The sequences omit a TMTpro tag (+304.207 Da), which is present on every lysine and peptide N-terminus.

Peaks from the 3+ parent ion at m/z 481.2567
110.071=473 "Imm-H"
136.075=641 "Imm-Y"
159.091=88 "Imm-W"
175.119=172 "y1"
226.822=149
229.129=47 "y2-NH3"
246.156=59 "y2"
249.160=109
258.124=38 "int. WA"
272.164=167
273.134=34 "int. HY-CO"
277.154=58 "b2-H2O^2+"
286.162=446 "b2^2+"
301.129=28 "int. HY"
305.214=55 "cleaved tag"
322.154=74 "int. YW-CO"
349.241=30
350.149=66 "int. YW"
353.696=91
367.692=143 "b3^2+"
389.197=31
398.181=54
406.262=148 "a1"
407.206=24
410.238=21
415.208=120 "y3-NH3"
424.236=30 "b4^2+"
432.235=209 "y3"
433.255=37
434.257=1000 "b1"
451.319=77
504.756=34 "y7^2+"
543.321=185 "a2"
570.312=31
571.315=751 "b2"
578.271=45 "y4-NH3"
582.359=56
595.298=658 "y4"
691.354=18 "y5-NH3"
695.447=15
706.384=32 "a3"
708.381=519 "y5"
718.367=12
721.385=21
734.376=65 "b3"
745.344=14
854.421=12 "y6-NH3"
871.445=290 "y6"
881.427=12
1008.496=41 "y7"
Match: EHYLYWAR
Reliability: very high, 99%
Molecular formula: C63[13C]7H97N15[15N]2O16; Calculated monoisotopic mass: 1440.7475 Da; Error: +0.6 ppm; Bonds covered: 7 of 7; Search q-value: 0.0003; Precursor neutral mass: 1440.748 Da; Order not shown by the fragments: none

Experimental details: The enzyme used for digestion was trypsin. The spectra were recorded on Orbitrap Fusion Lumos.